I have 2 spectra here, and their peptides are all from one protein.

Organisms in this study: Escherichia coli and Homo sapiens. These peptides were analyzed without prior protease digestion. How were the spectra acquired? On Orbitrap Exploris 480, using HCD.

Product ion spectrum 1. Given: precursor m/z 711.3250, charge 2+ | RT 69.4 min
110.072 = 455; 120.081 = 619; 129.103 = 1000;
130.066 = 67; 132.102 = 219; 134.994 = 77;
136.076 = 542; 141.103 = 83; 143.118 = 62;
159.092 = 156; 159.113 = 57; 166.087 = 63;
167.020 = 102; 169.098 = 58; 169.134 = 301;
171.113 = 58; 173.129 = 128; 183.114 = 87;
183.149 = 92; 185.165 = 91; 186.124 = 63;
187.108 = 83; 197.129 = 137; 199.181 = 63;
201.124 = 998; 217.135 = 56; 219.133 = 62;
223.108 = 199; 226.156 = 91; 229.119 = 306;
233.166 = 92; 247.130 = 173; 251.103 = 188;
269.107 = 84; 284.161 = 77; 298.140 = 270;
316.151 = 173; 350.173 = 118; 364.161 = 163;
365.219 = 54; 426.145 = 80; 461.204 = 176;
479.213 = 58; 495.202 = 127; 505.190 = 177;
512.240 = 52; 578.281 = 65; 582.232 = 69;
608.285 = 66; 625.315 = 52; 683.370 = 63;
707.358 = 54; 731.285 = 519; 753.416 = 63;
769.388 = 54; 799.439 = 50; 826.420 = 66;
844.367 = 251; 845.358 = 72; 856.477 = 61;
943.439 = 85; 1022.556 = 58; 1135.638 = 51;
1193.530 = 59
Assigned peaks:
505.19	y_4
731.29	y_6 +PE
844.37	y_7 +L
943.44	y_8 +V
1193.53	y_10 +SY
229.12	b_2 +DI
316.15	b_3 +S
479.21	b_4 +Y
578.28	b_5 +V
298.14	b_3-H2O
461.20	b_4-H2O
201.12	a_2
223.11	internal-SY-CO
251.10	internal-SY
269.11	internal-HM
350.17	internal-SYV
364.16	internal-PEH
495.20	internal-PEHM
582.23	internal-PEHMS
110.07	H immonium
136.08	Y immonium
First choice: DISYVLPEHMSM (high)

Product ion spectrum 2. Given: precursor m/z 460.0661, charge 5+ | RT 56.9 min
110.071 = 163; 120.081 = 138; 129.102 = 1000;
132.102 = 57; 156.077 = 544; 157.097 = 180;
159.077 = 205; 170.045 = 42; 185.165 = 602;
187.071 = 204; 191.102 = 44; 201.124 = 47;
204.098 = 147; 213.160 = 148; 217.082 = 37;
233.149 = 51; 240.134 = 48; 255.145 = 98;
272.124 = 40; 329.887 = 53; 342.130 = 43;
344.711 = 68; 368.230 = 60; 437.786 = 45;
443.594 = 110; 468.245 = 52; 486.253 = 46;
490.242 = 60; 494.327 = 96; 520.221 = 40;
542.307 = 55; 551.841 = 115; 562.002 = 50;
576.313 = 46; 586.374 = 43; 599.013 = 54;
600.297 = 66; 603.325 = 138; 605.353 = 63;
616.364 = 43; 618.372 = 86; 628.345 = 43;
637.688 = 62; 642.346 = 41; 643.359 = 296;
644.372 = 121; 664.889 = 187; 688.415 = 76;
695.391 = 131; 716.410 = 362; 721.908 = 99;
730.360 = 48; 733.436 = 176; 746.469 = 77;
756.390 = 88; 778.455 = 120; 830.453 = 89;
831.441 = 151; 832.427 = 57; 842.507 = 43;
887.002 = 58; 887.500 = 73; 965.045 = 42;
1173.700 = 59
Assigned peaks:
156.08	y_1 +H
255.15	y_2 +V
368.23	y_3 +L
618.37	y_5 +HL
746.47	y_6 +K
437.79	y_7^2 +K
494.33	y_8^2 +I
329.89	y_8^3
551.84	y_9^2 +D
616.36	y_10^2 +E
664.89	y_11^2 +P
443.59	y_11^3
721.91	y_12^2 +N
778.46	y_13^2 +L
842.51	y_14^2 +K
562.00	y_14^3
643.36	y_16^3 +DE
695.39	y_18^3 +GV
213.16	b_2 +LV
965.05	b_17^2
185.17	a_2
129.10	internal-VG-CO
157.10	internal-VG
272.12	internal-GVD
342.13	internal-PED
486.25	internal-DEKL
110.07	H immonium
First choice: LVGVDEKLNPEDIKKHLLVH (high)

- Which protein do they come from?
  ATP-citrate synthase (ACLY, P53396, Homo sapiens).

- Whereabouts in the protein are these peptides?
  LVGVDEKLNPEDIKKHLLVH (153-172), DISYVLPEHMSM (1090-1101).

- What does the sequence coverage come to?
  3%, that is 32 of 1101 residues.